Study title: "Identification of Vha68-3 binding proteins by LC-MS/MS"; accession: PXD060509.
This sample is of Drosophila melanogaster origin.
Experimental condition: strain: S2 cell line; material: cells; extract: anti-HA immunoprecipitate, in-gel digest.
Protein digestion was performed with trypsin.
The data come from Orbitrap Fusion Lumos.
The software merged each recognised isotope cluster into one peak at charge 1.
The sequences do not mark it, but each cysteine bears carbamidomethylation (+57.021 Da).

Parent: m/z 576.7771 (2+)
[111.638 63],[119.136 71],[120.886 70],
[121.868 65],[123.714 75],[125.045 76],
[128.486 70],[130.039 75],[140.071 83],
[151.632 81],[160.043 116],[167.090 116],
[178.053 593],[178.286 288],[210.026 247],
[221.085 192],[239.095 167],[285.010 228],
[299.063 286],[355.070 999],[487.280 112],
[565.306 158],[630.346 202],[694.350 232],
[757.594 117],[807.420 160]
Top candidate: ETDLEAM(ox)LSK
Confidence: fairly high
Next best: none found
Elemental formula: C47H81N11O20S | Calculated mass: 1151.5380 Da | Bonds covered: 3 of 9 | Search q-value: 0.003 | From protein: Protein alan shepard (shep, Q8MSV2) | Protein positions: 335-344 | Order not shown by the fragments: E1-D3, A6-K10
Identified fragments: y5 565.31, y6 694.35, y7 807.42, y6-64 630.35